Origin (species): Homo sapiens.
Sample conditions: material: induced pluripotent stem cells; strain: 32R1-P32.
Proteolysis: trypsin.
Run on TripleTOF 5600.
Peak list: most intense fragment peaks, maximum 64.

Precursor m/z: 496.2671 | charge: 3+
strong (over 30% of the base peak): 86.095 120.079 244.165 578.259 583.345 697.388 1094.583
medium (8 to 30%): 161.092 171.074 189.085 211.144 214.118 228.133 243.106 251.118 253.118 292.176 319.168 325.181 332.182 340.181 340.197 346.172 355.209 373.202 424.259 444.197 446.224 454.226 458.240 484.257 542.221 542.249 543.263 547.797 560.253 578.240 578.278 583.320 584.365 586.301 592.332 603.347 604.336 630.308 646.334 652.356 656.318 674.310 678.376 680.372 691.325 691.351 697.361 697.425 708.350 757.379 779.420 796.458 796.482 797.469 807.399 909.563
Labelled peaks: 244.165 = y2 +PK, 583.345 = y5 +PLE, 292.176 = y5++, 697.388 = y6 +N, 796.458 = y7 +V, 189.085 = b2 +ST, 578.259 = b6, 340.197 = y6-H2O++, 779.420 = y7-NH3, 171.074 = b2-H2O, 560.253 = b6-H2O, 674.310 = b7-NH3, 161.092 = a2, 211.144 = int(PL), 214.118 = int(VN), 454.226 = int(NPLE), 86.095 = imm. L/I, 120.079 = imm. F
ID: STAGNFLVNPLEPK
Assignment confidence: confident
Mods: none
Backbone bonds with an ion: 6 of 13